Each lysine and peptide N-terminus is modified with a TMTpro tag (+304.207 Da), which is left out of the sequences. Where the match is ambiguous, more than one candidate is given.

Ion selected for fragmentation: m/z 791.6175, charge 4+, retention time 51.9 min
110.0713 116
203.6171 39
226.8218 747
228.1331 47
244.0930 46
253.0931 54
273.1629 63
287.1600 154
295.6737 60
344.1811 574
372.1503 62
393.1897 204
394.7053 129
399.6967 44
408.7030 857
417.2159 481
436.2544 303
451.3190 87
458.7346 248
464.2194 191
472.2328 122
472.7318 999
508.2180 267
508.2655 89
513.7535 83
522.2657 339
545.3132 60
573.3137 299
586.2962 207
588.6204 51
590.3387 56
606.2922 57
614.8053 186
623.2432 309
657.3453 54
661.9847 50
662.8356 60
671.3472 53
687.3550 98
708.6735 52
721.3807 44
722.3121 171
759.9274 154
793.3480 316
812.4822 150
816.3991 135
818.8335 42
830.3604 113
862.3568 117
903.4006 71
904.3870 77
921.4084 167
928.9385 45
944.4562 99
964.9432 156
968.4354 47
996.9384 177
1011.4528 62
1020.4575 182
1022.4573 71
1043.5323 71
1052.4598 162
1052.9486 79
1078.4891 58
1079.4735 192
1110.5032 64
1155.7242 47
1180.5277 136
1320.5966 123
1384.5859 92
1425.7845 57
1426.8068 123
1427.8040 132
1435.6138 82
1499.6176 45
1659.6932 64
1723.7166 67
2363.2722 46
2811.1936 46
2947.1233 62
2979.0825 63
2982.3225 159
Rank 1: MHNEQVQGLVSHDGM[Oxidation]TGTQAVDDMSR
Conf.: 99%
Could also be: none close
Mods: oxidation on M15
Theoretical neutral mass: 3162.4453 Da
Intensity explained: 67%
Protein's organism: Bdellovibrio bacteriovorus
Order not shown by the fragments: G14-M15, M24-R26
Identified fragments: 110.0713 (imm H) | 228.1331 (int. QV) | 244.0930 (int. NE) | 253.0931 (int. HD) | 287.1600 (b2^2) | 344.1811 (b3^2) | 372.1503 (int. NEQ) | 393.1897 (y3) | 399.6967 (b4-H2O^2) | 408.7030 (b4^2) | 436.2544 (b1) | 464.2194 (b5-NH3^2) | 472.7318 (b5^2) | 508.2180 (y4) | 513.7535 (b6-NH3^2) | 522.2657 (b6^2) | 545.3132 (a2) | 573.3137 (b2) | 586.2962 (b7^2) | 606.2922 (b8-NH3^2) | 614.8053 (b8^2) | 623.2432 (y5) | 661.9847 (b15^3) | 662.8356 (b9-NH3^2) | 671.3472 (b9^2) | 687.3550 (b3) | 722.3121 (y6) | 793.3480 (y7) | 816.3991 (b4) | 818.8335 (y15^2) | 862.3568 (y16^2) | 903.4006 (y8-H2O) | 904.3870 (y8-NH3) | 921.4084 (y8) | 944.4562 (b5) | 964.9432 (y19-CH4SO^2) | 968.4354 (y18^2) | 996.9384 (y19^2) | 1022.4573 (y9) | 1043.5323 (b6) | 1052.4598 (y20-NH3^2) | 1079.4735 (y10) | 1110.5032 (y21^2) | 1180.5277 (y11) | 1384.5859 (y13) | 1435.6138 (y14-CH4SO) | 1499.6176 (y14) | 1659.6932 (y16-CH4SO)

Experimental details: The sample material stems from Bdellovibrio bacteriovorus HD100. Experimental condition: strain: HD100 and K-12 MG1655; material: cell pellet; genotype: wild type; medium: Ca/HEPES buffer. enzyme=trypsin. The instrument in this experiment was Orbitrap Fusion Lumos.